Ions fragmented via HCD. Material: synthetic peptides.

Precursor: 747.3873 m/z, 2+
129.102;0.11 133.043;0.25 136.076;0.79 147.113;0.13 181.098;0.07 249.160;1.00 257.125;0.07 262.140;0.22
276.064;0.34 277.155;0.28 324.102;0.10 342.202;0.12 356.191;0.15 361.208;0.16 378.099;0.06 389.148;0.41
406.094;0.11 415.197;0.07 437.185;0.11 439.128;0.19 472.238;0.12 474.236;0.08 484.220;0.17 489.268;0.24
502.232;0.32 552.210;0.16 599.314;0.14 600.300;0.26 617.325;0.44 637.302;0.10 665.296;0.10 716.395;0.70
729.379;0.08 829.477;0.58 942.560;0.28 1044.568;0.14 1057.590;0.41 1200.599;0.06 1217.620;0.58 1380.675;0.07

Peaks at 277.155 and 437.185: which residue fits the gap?
With a residue mass of 160.031, cysteine (C) with carbamidomethylation matches the gap of 160.030.

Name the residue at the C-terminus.
The residue is lysine (K).

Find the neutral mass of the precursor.
With 1.00728 as the proton mass, (m/z − 1.00728) × 2 = 1492.760 Da.

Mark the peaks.
147.113 (y_1) | 262.140 (y_2) | 361.208 (y_3) | 489.268 (y_4) | 617.325 (y_5) | 716.395 (y_6) | 829.477 (y_7) | 942.560 (y_8) | 1057.590 (y_9) | 1217.620 (y_10) | 1380.675 (y_11) | 277.155 (b_2) | 437.185 (b_3) | 552.210 (b_4) | 665.296 (b_5) | 129.102 (y_1-H2O) | 472.238 (y_4-NH3) | 599.314 (y_5-H2O) | 600.300 (y_5-NH3) | 1200.599 (y_10-NH3) | 249.160 (a_2) | 637.302 (a_5) | 257.125 (int(QQ)) | 276.064 (int(C(cam)D)) | 324.102 (int(YC(cam))) | 342.202 (int(DLL)) | 356.191 (int(VQQ)) | 389.148 (int(C(cam)DL)) | 439.128 (int(YC(cam)D)) | 502.232 (int(C(cam)DLL)) | 133.043 (immonium C(cam)) | 136.076 (immonium Y)

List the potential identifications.
LYC(cam)DLLVQQVDK [confident]

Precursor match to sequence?
m/z (calc) = 747.3871; error = +0.3 ppm.

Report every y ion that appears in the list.
y1, y2, y3, y4, y5, y6, y7, y8, y9, y10 and y11.

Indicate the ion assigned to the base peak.
What appears at m/z 249.160 is a_2, namely the first 2 residues (LY), charge 1+, minus CO.